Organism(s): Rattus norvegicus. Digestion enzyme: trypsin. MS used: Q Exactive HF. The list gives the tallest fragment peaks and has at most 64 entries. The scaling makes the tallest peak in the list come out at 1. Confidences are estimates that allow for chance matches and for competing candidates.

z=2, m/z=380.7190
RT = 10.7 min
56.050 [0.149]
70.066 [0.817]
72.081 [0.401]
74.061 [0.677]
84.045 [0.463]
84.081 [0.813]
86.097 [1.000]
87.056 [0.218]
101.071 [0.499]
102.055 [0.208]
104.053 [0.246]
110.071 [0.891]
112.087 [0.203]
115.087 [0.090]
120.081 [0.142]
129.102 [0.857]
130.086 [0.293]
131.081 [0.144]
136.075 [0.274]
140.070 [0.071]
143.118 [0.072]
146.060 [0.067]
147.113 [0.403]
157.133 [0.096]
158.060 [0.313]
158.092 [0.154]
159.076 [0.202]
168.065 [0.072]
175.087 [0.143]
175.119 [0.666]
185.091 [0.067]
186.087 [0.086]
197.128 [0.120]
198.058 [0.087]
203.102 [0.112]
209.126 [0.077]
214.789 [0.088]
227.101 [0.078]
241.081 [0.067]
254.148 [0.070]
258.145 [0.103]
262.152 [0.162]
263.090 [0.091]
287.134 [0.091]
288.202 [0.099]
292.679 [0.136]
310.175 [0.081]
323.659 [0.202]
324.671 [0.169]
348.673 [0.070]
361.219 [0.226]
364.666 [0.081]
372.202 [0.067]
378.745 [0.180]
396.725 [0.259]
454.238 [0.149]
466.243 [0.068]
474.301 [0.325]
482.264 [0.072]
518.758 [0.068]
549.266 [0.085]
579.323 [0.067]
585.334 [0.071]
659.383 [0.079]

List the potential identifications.
TGQLVSR
Reliability: 99%

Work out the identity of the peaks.
175.119 -> y1, 262.152 -> y2, 361.219 -> y3, 474.301 -> y4, 659.383 -> y6, 159.076 -> b2, 287.134 -> b3, 158.092 -> y1-NH3, 585.334 -> y5-NH3, 292.679 -> y5-H2O++, 482.264 -> b5-NH3, 74.061 -> a1, 131.081 -> a2, 372.202 -> prec-NH3++, 72.081 -> V immonium, 84.045 -> Q-NH3 immonium, 86.097 -> L/I immonium, 101.071 -> Q immonium, 112.087 -> R-NH3 immonium

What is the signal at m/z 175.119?
m/z 175.119 is assigned as y1, that is, the last residue (R), charge 1+.

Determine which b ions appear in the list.
b2 and b3.

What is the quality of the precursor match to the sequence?
Calc. m/z 380.7192, error -0.6 ppm.

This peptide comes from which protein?
Mitochondrial potassium channel ATP-binding subunit (Abcb8, Q5RKI8), residues 230 to 236.